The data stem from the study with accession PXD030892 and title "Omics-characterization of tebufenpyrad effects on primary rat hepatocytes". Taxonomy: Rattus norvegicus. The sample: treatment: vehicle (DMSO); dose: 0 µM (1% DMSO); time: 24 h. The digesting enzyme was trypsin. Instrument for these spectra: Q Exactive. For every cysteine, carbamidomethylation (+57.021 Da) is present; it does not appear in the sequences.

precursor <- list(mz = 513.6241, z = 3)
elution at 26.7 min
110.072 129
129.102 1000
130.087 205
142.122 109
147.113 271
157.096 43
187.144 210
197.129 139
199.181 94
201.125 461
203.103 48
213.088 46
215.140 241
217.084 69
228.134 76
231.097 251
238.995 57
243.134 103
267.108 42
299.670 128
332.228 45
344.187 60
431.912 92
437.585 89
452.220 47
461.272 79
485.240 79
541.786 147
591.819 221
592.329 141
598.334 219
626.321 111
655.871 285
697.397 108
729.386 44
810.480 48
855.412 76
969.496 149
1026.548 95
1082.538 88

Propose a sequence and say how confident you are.
DIKGVSEIVHEGKK [99%]

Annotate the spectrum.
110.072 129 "imm(H)"
129.102 1000 "y1-H2O"
130.087 205 "y1-NH3"
142.122 109 "?"
147.113 271 "y1"
157.096 43 "?"
187.144 210 "?"
197.129 139 "?"
199.181 94 "?"
201.125 461 "a2"
203.103 48 "?"
213.088 46 "?"
215.140 241 "?"
217.084 69 "?"
228.134 76 "?"
231.097 251 "?"
238.995 57 "?"
243.134 103 "?"
267.108 42 "?"
299.670 128 "y5(2+)"
332.228 45 "y3"
344.187 60 "?"
431.912 92 "?"
437.585 89 "y12(3+)"
452.220 47 "HEGK internal"
461.272 79 "y4"
485.240 79 "?"
541.786 147 "?"
591.819 221 "y11(2+)"
592.329 141 "?"
598.334 219 "y5"
626.321 111 "?"
655.871 285 "y12(2+)"
697.397 108 "y6"
729.386 44 "b7"
810.480 48 "y7"
855.412 76 "?"
969.496 149 "?"
1026.548 95 "y9"
1082.538 88 "?"